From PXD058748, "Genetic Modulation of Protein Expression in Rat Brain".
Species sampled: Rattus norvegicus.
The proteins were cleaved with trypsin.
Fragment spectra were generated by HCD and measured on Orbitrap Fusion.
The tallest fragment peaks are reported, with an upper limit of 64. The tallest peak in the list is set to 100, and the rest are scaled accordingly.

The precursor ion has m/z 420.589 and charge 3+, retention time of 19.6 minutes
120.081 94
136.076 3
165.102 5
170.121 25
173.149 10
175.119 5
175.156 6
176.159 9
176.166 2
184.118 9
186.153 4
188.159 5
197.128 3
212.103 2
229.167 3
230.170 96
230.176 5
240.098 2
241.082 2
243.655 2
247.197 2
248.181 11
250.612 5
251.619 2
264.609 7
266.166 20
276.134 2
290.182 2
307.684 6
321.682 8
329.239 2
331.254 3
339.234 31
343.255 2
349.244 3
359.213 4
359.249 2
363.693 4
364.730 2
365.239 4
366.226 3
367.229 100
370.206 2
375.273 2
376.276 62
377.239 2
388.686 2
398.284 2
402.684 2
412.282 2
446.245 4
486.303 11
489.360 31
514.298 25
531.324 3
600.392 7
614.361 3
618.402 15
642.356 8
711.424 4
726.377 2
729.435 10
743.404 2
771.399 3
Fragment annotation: 120.081 -> imm. F, 230.170 -> whole tag, 321.682 -> b4++, 349.244 -> a1, 359.249 -> y1-NH3, 364.730 -> y5-H2O++, 376.276 -> y1, 377.239 -> b1, 486.303 -> a2, 489.360 -> y2, 514.298 -> b2, 600.392 -> y3-H2O, 614.361 -> a4, 618.402 -> y3, 642.356 -> b4, 729.435 -> y5-NH3, 743.404 -> a5, 771.399 -> b5
Best candidate: [+229.1629]-FHGAELK[+229.1629] - high
Mods: a TMT 6/10/11-plex tag on the N-terminus and a TMT 6/10/11-plex tag on K7
Calculated mass: 1258.7440 Da
Bonds covered: 5 of 6
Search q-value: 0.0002
Taxon: Rattus norvegicus